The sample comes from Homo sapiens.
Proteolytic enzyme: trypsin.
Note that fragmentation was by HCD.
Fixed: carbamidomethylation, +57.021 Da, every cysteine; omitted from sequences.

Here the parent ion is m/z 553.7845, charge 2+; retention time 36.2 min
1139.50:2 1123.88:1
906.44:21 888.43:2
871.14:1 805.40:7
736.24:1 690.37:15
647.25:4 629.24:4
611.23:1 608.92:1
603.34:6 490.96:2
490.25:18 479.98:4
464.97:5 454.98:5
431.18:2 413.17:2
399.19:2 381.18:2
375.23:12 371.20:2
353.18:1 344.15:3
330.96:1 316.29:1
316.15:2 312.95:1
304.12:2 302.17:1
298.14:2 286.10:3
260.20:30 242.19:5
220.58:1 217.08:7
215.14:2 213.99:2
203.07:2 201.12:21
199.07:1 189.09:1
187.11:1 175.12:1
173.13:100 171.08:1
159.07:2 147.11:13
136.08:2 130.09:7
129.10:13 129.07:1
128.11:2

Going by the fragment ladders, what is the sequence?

The 2+ precursor ion, m/z 553.7845, has neutral mass 1105.554 Da.

The y series is read from the C-terminus and starts from water plus a proton (19.018):
y1 147.11: +128.09 = K
y2 260.20: +113.09 = L/I
y3 375.23: +115.03 = D
y4 490.25: +115.02 = a mass that would fit D
y5 603.34: +113.09 = L/I
y6 690.37: +87.03 = S
y7 805.40: +115.03 = D
y8 906.44: +101.04 = T
End of the y ladder to MH+: 200.12 = maybe L/I + S, or T + V; order not shown

b series from the N-terminal end, starting value H+ (1.007):
b2 201.12: +200.11 = maybe L/I + S, or T + V; order not shown
b3 302.17: +101.05 = T

Result: [200.11]TDSL[115.02]DLK, incomplete where a mass is shown. Read L as L or I.

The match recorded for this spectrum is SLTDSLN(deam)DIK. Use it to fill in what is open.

- SL: calculated 200.116, observed 200.11
- N(deam): calculated 115.027, observed 115.02
Whole peptide: calculated 1105.550 Da, measured 1105.554.

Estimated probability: 99%
Labelled peaks:
147.11	y1
260.20	y2
375.23	y3
490.25	y4
603.34	y5
690.37	y6
805.40	y7
906.44	y8
201.12	b2
302.17	b3
129.10	y1-H2O
130.09	y1-NH3
242.19	y2-H2O
888.43	y8-H2O
399.19	b4-H2O
173.13	a2
189.09	int(TD-CO)
199.07	int(TD-H2O)
203.07	int(DS)
215.14	int(LT)
217.08	int(TD)
286.10	int(TDS-H2O)
298.14	int(DSL-H2O)
304.12	int(TDS)
316.15	int(DSL)
344.15	int(LN(deam)D)
431.18	int(DSLN(deam))